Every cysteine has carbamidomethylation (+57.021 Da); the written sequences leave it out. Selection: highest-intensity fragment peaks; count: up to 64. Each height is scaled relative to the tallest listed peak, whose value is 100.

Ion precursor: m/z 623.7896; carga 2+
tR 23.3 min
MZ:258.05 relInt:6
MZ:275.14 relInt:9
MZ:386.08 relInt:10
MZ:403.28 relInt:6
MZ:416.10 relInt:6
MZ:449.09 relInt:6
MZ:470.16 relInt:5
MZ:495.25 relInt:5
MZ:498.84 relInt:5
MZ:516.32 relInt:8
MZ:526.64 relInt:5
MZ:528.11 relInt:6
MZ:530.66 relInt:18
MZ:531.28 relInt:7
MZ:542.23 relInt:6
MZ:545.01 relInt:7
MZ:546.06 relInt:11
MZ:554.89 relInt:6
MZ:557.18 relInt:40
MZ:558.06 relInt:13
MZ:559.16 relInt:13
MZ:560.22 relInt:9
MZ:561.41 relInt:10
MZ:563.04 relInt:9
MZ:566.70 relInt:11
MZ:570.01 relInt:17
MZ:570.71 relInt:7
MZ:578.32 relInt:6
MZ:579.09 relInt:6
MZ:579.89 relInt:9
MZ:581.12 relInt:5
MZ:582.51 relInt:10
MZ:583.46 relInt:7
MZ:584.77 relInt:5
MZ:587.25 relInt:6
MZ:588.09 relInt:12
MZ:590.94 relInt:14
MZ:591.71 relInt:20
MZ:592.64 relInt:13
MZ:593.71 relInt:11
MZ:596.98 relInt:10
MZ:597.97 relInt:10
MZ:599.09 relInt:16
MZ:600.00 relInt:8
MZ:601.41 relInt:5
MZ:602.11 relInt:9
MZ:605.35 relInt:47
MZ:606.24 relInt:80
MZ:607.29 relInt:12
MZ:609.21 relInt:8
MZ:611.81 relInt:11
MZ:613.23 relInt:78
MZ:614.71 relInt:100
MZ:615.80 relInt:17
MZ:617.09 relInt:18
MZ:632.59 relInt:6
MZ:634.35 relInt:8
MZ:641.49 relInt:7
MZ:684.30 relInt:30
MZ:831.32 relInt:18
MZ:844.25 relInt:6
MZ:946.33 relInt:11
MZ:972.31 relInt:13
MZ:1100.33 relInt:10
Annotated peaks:
275.14 → y2
403.28 → y3
516.32 → y4
613.23 → y5
684.30 → y6
831.32 → y7
946.33 → y8
530.66 → y9²⁺
588.09 → y10²⁺
563.04 → b5
844.25 → b8
972.31 → b9
1100.33 → b10
258.05 → y2-NH3
386.08 → y3-NH3
545.01 → b5-H2O
546.06 → b5-NH3
617.09 → b6-NH3
614.71 → p-H2O²⁺
Matches:
1. ADNDM(ox)APLQQK 99%
PTMs: oxidation on M5
Molecular formula: C50H83N15O20S
Bonds covered: 10 of 10
Protein match: Uncharacterized protein YhhM (yhhM, P37615)
Location: 31-41
Protein's organism: Escherichia coli

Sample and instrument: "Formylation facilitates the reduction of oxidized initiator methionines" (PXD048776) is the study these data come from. The sample material stems from Escherichia coli. The study asks how formylation or acetylation of initiator methionines affects their oxidation and their enzymatic reduction by methionine sulfoxide reductases. These two runs appear to be in vitro assays of a formylated MobB N-terminal substrate reduced by MsrA or by MsrB. enzyme=trypsin. Fragmentation | CID. Fragment tolerance: 0.5 m/z.